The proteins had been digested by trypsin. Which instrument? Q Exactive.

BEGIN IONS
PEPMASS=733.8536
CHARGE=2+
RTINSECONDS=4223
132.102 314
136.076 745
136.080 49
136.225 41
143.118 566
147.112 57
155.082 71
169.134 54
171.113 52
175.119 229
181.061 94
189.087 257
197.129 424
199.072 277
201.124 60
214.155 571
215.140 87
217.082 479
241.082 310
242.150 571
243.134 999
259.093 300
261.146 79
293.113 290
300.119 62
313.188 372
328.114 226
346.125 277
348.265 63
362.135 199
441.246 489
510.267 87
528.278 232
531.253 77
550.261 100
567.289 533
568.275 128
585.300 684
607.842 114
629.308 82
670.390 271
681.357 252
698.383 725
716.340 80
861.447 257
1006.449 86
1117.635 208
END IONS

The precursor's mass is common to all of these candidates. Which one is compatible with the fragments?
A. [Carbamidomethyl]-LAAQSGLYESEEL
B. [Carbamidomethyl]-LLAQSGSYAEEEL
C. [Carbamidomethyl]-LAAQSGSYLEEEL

A; [Carbamidomethyl]-LAAQSGLYESEEL. Counting the matched b and y ions gives 10 for A, 3 for B and 8 for C.

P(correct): 90%
Fragment matches: [(132.10, "y1+"), (136.08, "Imm-Y"), (143.12, "a1+"), (171.11, "b1+"), (189.09, "ES-CO internal"), (199.07, "ES-H2O internal"), (214.16, "a2+"), (217.08, "ES internal"), (241.08, "EE-H2O internal"), (242.15, "b2+"), (243.13, "y2-H2O+"), (259.09, "EE internal"), (261.15, "y2+"), (293.11, "YE internal"), (313.19, "b3+"), (328.11, "ESE-H2O internal"), (346.13, "ESE internal"), (441.25, "b4+"), (510.27, "b5-H2O+"), (528.28, "b5+"), (567.29, "b6-H2O+"), (568.28, "b6-NH3+"), (585.30, "b6+"), (670.39, "a7+"), (681.36, "b7-NH3+"), (698.38, "b7+"), (861.45, "b8+")]